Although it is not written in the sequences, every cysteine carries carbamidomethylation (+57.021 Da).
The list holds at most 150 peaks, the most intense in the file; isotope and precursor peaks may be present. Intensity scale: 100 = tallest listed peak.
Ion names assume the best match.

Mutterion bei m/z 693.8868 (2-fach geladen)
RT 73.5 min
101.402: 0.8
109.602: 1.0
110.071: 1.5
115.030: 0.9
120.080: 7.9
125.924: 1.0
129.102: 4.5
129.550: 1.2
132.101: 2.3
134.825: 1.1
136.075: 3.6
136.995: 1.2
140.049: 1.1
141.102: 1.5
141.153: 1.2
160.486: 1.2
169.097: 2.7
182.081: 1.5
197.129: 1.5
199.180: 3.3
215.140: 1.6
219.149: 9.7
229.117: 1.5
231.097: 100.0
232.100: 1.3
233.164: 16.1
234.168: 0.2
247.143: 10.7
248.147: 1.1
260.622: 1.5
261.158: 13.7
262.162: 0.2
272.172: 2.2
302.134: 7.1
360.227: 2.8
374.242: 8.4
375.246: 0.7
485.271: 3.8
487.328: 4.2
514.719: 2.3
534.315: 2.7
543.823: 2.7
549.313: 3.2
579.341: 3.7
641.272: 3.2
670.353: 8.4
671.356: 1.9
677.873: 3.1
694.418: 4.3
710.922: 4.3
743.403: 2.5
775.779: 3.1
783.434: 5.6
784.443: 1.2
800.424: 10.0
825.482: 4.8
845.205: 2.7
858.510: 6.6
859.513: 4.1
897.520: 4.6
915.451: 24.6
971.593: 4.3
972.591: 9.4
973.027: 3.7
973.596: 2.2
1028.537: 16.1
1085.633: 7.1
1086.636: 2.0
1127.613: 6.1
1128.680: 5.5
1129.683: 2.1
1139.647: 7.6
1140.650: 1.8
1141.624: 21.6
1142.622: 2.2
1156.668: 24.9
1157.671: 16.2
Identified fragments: y2 +PD at 231.097; y3 +A at 302.134; b2 +FL at 261.158; b3 +L at 374.242; b4 +L at 487.328; b8 at 858.510; b9 +I at 971.593; b10 +N at 1085.633; b11 +A at 1156.668; b10-H2O++ at 534.315; b11-NH3 at 1139.647; a2 at 233.164; a11 at 1128.680; AP-CO internal at 141.102; AP internal at 169.097; DI internal at 229.117; F immonium at 120.080; y2 M+1 at 232.100; a2 M+1 at 234.168; b2 M+1 at 262.162; b3 M+1 at 375.246; b8 M+1 at 859.513; b10 M+1 at 1086.636; a11 M+1 at 1129.683; b11-NH3 M+1 at 1140.650; b11 M+1 at 1157.671
Peptide call: FLLLKGADINAPD (confidence 99%)
PTMs: none
Chemical formula: C64H103N15O19
Intensity explained: 53%
Source protein: Myotrophin (MTPN, P58546)
Location: 53-65
Observed mass: 1385.759 Da
Residues whose order the peaks leave open: F1-L2, K5-D8, P12-D13

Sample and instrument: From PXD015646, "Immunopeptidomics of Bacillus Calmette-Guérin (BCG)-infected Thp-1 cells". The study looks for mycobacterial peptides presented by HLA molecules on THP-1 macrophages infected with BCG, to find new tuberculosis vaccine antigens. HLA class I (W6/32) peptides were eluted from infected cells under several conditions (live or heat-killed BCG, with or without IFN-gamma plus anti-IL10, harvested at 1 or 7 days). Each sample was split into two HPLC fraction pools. Sample details: organism: Homo sapiens infected with Mycobacterium bovis BCG; strain: THP-1; material: macrophage-like cells (PMA-differentiated); treatment: infection with BCG-GFP; extract: HLA class I-bound peptides (W6/32 immunoprecipitation); fraction: pooled odd HPLC fractions. No digest: the peptides were measured without adding a protease. MS used: Orbitrap Fusion Lumos.